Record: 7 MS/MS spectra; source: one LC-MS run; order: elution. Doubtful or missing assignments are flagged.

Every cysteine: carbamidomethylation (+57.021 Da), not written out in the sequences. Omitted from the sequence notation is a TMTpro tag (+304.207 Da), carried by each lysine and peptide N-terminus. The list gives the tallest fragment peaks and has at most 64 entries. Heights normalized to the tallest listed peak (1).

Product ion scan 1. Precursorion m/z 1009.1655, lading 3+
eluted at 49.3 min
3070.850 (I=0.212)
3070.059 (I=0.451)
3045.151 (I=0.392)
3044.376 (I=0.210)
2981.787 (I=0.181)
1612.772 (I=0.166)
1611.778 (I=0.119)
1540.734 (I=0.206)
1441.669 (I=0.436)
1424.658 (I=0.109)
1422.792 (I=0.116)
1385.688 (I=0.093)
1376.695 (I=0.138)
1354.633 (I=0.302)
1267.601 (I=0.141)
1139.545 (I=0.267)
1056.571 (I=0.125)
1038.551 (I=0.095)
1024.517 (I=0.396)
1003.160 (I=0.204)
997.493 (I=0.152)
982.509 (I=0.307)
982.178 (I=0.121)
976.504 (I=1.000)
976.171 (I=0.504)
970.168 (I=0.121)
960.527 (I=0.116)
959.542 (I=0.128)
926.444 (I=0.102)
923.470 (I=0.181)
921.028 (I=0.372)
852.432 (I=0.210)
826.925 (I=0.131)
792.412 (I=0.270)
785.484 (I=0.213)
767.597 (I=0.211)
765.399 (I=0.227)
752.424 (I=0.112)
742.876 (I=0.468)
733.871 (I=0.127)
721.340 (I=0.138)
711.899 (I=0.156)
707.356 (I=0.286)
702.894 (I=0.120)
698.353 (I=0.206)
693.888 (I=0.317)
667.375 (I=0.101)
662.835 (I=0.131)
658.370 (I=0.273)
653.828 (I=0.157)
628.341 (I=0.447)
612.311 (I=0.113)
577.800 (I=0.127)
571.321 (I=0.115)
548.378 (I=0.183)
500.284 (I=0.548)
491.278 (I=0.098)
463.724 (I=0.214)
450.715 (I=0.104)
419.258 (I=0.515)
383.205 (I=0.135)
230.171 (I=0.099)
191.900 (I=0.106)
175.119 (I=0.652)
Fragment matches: 175.119 y(1); 383.205 y(7)²⁺; 463.724 b(5)-H2O²⁺; 500.284 y(4); 571.321 y(5); 577.800 b(7)²⁺; 612.311 b(8)-H2O²⁺; 628.341 y(6); 658.370 b(10)-H3PO4²⁺; 662.835 b(9)-H2O²⁺; 693.888 b(11)-H3PO4²⁺; 698.353 b(10)-H2O²⁺; 707.356 b(10)²⁺; 721.340 y(14)²⁺; 733.871 b(11)-H2O²⁺; 742.876 b(11)²⁺; 765.399 y(7); 792.412 b(12)²⁺; 826.925 b(13)-H2O²⁺; 852.432 y(8); 923.470 y(9); 926.444 b(5)-H2O; 976.171 prec-H3PO4³⁺; 976.504 prec-H3PO4³⁺+i; 1003.160 prec-NH3³⁺; 1024.517 y(10); 1139.545 y(11); 1267.601 y(12); 1354.633 y(13); 1376.695 b(25)-H3PO4²⁺; 1441.669 y(14); 1540.734 y(15); 1611.778 y(16); 1612.772 y(16)+i
Hits:
  S(+79.97)RSQTPLSTAAVSSQDTASHGAPLDR picked at isotope +1 (prob. 50%)
  SRS(+79.97)QTPLSTAAVSSQDTASHGAPLDR picked at isotope +1 (prob. 25%)
  SRSQT(+79.97)PLSTAAVSSQDTASHGAPLDR picked at isotope +1 (prob. 20%)
Same sequence; the site is what is uncertain.

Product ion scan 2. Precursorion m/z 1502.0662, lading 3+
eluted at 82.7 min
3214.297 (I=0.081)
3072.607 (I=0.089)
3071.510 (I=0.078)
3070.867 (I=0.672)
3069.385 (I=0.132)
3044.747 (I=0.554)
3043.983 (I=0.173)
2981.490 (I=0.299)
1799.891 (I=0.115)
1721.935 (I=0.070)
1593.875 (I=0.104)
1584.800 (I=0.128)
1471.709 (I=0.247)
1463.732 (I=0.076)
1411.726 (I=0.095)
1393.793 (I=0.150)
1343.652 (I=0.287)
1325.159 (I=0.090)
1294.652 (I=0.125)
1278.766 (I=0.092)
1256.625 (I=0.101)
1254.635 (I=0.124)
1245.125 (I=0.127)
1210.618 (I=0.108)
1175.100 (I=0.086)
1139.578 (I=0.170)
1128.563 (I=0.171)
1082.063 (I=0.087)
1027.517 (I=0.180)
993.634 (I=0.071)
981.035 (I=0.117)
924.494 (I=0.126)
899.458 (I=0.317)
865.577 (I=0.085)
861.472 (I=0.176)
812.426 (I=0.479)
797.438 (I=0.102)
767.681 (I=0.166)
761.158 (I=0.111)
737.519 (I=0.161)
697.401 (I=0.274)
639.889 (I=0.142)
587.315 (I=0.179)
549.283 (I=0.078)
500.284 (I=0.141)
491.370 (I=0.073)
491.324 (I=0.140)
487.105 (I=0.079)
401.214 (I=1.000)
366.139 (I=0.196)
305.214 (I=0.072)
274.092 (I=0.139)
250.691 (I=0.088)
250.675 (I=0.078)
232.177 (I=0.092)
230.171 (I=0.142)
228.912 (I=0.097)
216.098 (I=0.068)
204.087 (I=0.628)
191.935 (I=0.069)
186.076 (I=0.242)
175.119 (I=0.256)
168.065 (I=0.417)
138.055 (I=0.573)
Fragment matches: 175.119 y(1); 216.098 int SQ; 305.214 whole tag; 401.214 y(3); 500.284 y(4); 587.315 y(5); 639.889 b(6)²⁺; 697.401 b(7)²⁺; 737.519 b(1); 797.438 b(9)²⁺; 812.426 y(7); 861.472 b(10)²⁺; 865.577 b(2); 899.458 y(8); 924.494 b(12)-H3PO4²⁺; 981.035 b(13)-H3PO4²⁺; 993.634 b(3); 1027.517 y(9); 1082.063 b(15)-H3PO4²⁺; 1128.563 y(10); 1139.578 b(16)-H3PO4²⁺; 1175.100 b(17)-H3PO4²⁺; 1210.618 b(18)-H3PO4²⁺; 1256.625 y(11); 1278.766 b(6); 1343.652 y(12); 1393.793 b(7); 1471.709 y(13); 1584.800 y(14); 1593.875 b(9); 1721.935 b(10); 1799.891 y(16)
Hits:
  KQQGLDDAEQGS(+79.97)LSDDAASVSQIQSQTQSPQSVPER picked at isotope +1 (prob. 98%)

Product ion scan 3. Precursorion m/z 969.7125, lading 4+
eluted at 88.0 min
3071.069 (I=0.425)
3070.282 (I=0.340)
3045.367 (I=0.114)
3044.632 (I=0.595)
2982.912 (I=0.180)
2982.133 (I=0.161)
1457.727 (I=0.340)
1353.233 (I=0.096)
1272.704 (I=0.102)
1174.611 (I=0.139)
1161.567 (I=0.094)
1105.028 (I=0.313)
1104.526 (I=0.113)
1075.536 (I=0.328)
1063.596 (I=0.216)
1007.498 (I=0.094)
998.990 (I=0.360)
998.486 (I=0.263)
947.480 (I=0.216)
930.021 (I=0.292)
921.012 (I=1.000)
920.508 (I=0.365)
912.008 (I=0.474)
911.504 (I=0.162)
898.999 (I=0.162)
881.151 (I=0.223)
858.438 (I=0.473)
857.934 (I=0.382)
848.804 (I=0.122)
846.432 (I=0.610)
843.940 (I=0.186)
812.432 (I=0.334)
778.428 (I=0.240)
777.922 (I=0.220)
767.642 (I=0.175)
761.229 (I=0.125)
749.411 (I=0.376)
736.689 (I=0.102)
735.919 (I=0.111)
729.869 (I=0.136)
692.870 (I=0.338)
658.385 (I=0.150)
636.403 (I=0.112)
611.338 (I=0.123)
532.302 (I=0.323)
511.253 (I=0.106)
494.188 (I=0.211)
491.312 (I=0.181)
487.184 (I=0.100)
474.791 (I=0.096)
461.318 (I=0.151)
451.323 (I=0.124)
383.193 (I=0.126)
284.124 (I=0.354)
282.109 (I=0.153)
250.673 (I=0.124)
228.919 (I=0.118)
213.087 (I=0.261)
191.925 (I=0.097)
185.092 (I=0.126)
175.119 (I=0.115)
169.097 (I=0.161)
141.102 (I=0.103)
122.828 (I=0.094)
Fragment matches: 175.119 y(1); 461.318 b(1); 474.791 b(6)²⁺; 532.302 b(7)²⁺; 846.432 y(8); 947.480 y(9); 998.486 b(16)-H3PO4²⁺; 998.990 b(16)-H3PO4²⁺+i; 1063.596 b(7); 1075.536 y(10); 1104.526 b(18)-H3PO4²⁺; 1174.611 y(11); 1457.727 y(14)
Hits:
  RPPGVHN(+0.98)S(+79.97)AYIGCPSDPDLPADVQTPSSTELGR (prob. 90%)

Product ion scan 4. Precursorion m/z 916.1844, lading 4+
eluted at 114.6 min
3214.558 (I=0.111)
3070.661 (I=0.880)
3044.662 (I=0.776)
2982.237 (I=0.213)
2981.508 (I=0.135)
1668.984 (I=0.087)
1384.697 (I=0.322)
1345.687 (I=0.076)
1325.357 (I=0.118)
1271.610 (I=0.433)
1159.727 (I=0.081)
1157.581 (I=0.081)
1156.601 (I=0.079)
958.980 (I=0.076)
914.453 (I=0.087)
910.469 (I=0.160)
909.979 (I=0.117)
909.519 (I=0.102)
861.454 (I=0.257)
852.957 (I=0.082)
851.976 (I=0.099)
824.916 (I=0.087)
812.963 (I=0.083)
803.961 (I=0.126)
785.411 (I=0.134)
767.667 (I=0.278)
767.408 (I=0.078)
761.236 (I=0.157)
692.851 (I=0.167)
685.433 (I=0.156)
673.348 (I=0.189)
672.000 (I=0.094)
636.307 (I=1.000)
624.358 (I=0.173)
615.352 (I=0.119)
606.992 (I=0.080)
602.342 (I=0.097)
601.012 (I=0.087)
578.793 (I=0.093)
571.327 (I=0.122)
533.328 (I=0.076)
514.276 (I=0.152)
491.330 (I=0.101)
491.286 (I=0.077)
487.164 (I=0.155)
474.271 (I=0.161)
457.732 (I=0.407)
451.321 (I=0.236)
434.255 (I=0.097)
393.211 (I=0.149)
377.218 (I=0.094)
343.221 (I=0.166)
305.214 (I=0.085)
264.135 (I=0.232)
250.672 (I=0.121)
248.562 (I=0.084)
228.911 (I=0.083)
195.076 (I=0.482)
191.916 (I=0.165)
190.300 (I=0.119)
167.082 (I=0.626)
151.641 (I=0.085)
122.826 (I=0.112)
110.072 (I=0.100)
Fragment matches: 110.072 Imm-H; 305.214 whole tag; 343.221 y(3)²⁺; 393.211 b(4)²⁺; 434.255 b(1); 451.321 y(1); 457.732 b(5)²⁺; 514.276 b(6)²⁺; 533.328 b(2); 578.793 b(7)²⁺; 624.358 y(9)-H3PO4²⁺; 636.307 b(8)²⁺; 672.000 y(15)³⁺; 673.348 y(9)²⁺; 685.433 y(3); 692.851 b(9)²⁺; 767.408 b(4)-H2O; 785.411 b(4); 861.454 y(13)-H3PO4²⁺; 909.979 y(14)-H3PO4²⁺; 914.453 b(5); 1271.610 b(8); 1345.687 y(9); 1384.697 b(9)
Hits:
  EVHDELEDLPS(+79.97)PPPPLS(+79.97)PPPTTS(+79.97)PHK (prob. 65%)
  EVHDELEDLPS(+79.97)PPPPLS(+79.97)PPPT(+79.97)TSPHK (prob. 15%)
  EVHDELEDLPS(+79.97)PPPPLS(+79.97)PPPTT(+79.97)SPHK (prob. 15%)
Same sequence; the site is what is uncertain.

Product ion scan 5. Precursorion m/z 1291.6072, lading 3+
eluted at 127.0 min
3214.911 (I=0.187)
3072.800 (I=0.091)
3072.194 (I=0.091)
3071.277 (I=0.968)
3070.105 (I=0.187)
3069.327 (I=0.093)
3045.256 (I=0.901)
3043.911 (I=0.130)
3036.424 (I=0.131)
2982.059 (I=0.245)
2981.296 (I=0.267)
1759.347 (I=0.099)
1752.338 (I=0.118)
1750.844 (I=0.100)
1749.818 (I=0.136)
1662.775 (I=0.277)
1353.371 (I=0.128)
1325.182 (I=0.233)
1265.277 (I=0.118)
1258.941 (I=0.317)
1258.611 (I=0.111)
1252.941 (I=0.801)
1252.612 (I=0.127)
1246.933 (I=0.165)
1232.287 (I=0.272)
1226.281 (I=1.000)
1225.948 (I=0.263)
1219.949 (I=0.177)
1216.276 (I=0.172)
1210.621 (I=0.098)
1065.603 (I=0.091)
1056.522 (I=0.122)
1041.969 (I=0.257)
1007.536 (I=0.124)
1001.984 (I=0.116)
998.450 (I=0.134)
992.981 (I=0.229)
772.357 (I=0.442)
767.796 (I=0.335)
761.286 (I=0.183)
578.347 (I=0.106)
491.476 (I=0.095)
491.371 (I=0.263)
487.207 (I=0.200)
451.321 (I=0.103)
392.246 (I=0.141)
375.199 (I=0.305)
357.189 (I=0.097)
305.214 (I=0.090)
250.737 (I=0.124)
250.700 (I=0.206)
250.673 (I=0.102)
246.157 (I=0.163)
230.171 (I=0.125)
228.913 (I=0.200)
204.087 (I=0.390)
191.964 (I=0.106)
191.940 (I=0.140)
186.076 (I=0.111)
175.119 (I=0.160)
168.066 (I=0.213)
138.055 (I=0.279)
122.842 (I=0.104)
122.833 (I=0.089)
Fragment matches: 175.119 y(1); 246.157 y(2); 305.214 whole tag; 357.189 y(3)-H2O; 375.199 y(3); 392.246 b(1); 578.347 b(3); 772.357 y(8); 992.981 y(19)-H3PO4²⁺; 998.450 y(10); 1041.969 y(19)²⁺; 1056.522 b(19)-H3PO4²⁺; 1258.611 prec-H3PO4³⁺; 1258.941 prec-H3PO4³⁺+i; 1662.775 y(16)
Hits:
  SVSGASTGLSSSPLSS(+79.97)PRS(+79.97)PVFSFSPEPGAGDEAR picked at isotope +1 (prob. 20%)
  SVSGAS(+79.97)TGLSSSPLSSPRS(+79.97)PVFSFSPEPGAGDEAR picked at isotope +1 (prob. 15%)
  SVSGAST(+79.97)GLSSSPLSSPRS(+79.97)PVFSFSPEPGAGDEAR picked at isotope +1 (prob. 10%)
  SVSGAS(+79.97)TGLSSSPLSS(+79.97)PRSPVFSFSPEPGAGDEAR picked at isotope +1 (prob. 5%)
Same sequence; the site is what is uncertain.

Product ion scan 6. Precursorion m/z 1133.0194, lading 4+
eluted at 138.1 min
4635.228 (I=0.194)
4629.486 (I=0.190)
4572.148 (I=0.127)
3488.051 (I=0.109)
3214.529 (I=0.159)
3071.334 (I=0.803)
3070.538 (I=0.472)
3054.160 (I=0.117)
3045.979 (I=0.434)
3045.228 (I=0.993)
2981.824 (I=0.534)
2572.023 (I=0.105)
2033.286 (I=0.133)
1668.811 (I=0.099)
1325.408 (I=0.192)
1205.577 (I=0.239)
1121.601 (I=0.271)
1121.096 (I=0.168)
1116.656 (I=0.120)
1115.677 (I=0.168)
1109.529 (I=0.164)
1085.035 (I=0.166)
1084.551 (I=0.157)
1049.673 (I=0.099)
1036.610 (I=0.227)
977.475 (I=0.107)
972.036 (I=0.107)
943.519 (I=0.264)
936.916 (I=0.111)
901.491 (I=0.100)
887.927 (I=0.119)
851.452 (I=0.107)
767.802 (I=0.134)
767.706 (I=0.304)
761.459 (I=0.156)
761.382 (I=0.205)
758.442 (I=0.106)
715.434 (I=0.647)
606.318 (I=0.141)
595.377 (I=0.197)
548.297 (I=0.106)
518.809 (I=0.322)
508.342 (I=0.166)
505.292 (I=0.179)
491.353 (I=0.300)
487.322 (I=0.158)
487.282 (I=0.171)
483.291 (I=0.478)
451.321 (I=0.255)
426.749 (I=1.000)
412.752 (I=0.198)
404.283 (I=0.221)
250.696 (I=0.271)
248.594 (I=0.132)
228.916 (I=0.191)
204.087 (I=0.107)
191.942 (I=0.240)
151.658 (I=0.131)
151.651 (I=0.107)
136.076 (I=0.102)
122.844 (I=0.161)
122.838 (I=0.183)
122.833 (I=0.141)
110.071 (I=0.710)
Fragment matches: 110.071 Imm-H; 136.076 Imm-Y; 426.749 b(5)²⁺; 483.291 b(6)²⁺; 487.282 b(2)-H2O; 505.292 b(2); 518.809 b(7)²⁺; 606.318 y(6); 715.434 b(4); 1036.610 b(7); 1109.529 y(11)-H3PO4; 1121.096 b(19)²⁺; 1121.601 b(19)²⁺+i
Hits:
  AEPLHLAPGADDLSHLALDPCLSDETYDFSS(+79.97)AESGSSLR picked at isotope +1 (prob. 25%)
  AEPLHLAPGADDLSHLALDPCLSDETYDFS(+79.97)SAESGSSLR picked at isotope +1 (prob. 20%)
  AEPLHLAPGADDLSHLALDPCLSDETY(+79.97)DFSSAESGSSLR picked at isotope +1 (prob. 15%)
Same sequence; the site is what is uncertain.

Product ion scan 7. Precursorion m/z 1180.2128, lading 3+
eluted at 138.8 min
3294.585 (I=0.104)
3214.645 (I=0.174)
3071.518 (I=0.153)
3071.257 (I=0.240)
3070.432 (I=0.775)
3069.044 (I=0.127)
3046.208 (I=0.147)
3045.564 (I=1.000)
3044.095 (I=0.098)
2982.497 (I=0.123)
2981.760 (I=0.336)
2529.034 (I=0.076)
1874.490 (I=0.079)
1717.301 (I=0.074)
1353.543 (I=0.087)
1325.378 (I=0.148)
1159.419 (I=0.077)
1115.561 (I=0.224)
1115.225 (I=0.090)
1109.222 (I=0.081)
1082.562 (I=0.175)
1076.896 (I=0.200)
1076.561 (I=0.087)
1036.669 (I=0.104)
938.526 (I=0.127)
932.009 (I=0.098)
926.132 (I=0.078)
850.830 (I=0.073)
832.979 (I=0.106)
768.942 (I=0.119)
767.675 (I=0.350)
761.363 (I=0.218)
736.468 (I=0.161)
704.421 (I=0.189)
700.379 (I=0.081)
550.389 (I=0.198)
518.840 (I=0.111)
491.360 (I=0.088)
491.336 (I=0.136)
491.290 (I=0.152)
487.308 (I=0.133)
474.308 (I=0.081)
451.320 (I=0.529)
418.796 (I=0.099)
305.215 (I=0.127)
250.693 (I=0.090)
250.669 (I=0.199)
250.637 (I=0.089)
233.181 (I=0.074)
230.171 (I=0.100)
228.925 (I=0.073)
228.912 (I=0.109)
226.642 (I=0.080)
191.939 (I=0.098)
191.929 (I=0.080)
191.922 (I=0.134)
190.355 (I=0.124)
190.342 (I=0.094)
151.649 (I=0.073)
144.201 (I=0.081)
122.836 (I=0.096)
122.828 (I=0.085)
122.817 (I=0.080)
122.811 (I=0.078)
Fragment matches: 305.215 whole tag; 418.796 b(2)²⁺; 451.320 y(1); 518.840 b(4)²⁺; 550.389 y(2); 704.421 b(7)²⁺; 736.468 y(3); 768.942 b(8)²⁺; 832.979 b(9)²⁺; 932.009 b(11)-NH3²⁺; 938.526 y(5); 1036.669 b(4)
Hits:
  KVAELEEEQSQGS(+79.97)S(+79.97)S(+79.97)YSDWVK (prob. 20%)
  KVAELEEEQSQGS(+79.97)S(+79.97)SY(+79.97)SDWVK (prob. 10%)
  KVAELEEEQS(+79.97)QGSS(+79.97)S(+79.97)YSDWVK (prob. 10%)
  KVAELEEEQS(+79.97)QGS(+79.97)S(+79.97)SYSDWVK (prob. 10%)
Same sequence; the site is what is uncertain.

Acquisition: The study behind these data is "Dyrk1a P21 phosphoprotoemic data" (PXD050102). This sample is of Mus musculus origin. The study characterises knock-in mice carrying a human autism-linked Dyrk1a frameshift mutation (I48K) and tests whether early chronic lithium treatment rescues their phenotypes. Whole-brain phospho-proteomes were compared between wild-type and mutant mice, vehicle- or lithium-treated, at postnatal day 21. Only two fraction runs are deposited, so each run likely holds several conditions. Whole brains snap-frozen, trypsin-digested, fractionated by solid-phase extraction; phosphopeptides enriched by site-specific antibody immunoaffinity (protein A beads); LC-MS/MS on Orbitrap Fusion. Conditions of this sample: material: whole brain; time: postnatal day 21; extract: phosphopeptide immunoaffinity enrichment. The enzyme used for digestion was trypsin. Acquisition: HCD on Orbitrap Fusion.